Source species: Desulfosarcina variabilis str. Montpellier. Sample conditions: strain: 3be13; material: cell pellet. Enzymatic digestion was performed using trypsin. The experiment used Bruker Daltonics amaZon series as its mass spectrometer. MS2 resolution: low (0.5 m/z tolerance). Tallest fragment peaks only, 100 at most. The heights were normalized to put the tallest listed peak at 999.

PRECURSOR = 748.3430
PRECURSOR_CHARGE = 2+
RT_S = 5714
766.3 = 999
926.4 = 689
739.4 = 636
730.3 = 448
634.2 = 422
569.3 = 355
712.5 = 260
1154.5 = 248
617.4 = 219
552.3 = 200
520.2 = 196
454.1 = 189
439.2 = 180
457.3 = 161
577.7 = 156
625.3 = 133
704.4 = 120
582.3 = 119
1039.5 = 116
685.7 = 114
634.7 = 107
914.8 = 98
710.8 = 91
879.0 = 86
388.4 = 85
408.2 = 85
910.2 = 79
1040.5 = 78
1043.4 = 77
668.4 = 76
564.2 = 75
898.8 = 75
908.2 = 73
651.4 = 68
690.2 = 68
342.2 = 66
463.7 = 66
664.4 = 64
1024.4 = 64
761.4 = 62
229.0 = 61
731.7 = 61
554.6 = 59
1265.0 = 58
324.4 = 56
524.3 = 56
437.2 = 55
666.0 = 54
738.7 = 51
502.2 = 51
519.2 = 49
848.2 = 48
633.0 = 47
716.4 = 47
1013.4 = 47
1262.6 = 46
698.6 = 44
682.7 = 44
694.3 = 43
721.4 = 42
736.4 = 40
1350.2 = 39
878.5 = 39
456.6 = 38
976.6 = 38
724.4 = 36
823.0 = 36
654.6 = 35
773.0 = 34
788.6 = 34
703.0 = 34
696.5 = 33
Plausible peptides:
#1 EVIDLC[+57.0215]PSQC[+57.0215]M[+15.9949]K [99%]
PTMs: carbamidomethylation on C6, carbamidomethylation on C10 and oxidation on M11; Precursor error: +13.2 ppm; Backbone bonds with an ion: 7 of 11; Residues the ladder does not order: E1-V2, P7-S8, C10-K12
Assignments: 229.0 = b2, 342.2 = b3, 437.2 = y3-NH3, 439.2 = b4-H2O, 454.1 = y3, 457.3 = b4, 463.7 = y7++, 520.2 = y8++, 552.3 = b5-H2O, 564.2 = y4-H2O, 577.7 = y9++, 582.3 = y4, 625.3 = y10-H2O++, 634.2 = y10++, 651.4 = y5-H2O, 712.5 = b6-H2O, 730.3 = b6, 739.4 = precursor-H2O++, 766.3 = y6, 926.4 = y7, 1024.4 = b9-H2O, 1039.5 = y8, 1040.5 = y8 13C, 1154.5 = y9